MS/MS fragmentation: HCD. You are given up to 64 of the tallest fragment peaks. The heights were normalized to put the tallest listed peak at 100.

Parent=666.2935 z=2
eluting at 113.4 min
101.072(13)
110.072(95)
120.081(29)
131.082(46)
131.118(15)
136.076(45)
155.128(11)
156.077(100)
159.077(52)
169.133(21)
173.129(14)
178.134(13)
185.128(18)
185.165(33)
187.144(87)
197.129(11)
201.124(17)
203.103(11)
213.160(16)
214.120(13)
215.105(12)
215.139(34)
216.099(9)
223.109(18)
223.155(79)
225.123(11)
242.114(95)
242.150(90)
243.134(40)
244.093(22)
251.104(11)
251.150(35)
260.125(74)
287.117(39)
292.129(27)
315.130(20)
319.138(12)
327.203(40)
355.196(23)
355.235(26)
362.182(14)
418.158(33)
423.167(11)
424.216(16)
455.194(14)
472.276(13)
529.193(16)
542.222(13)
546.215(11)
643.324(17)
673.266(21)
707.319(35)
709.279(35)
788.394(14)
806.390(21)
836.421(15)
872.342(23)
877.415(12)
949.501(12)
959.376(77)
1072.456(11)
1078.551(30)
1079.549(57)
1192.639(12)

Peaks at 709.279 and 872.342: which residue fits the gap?
Gap 163.063: tyrosine (Y), residue mass 163.063.

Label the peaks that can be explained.
156.08 y1 +H; 287.12 y2 +M; 418.16 y3 +M; 546.22 y4 +Q; 709.28 y5 +Y; 872.34 y6 +Y; 959.38 y7 +S; 1072.46 y8 +I; 159.08 b2 +SA; 260.13 b3 +T; 529.19 y4-17; 242.11 b3-18; 355.20 b4-18; 131.08 a2; 173.13 internal-IS-28; 187.14 internal-TI-28; 197.13 internal-TI-18; 201.12 internal-IS; 215.14 internal-TI; 223.11 internal-SY-28; 251.10 internal-SY; 292.13 internal-YQ; 423.17 internal-YQM; 455.19 internal-YYQ; 542.22 internal-SYYQ; 101.07 immonium Q; 110.07 immonium H; 136.08 immonium Y

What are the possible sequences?
1. SATISYYQMMH [99%]

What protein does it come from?
Rho GTPase-activating protein 45 (ARHGAP45, Q92619), residues 504 to 514.

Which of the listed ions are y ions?
y1, y2, y3, y4, y5, y6, y7 and y8.

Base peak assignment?
The peak at m/z 156.077 belongs to y1, i.e. the last residue (H), charge 1+.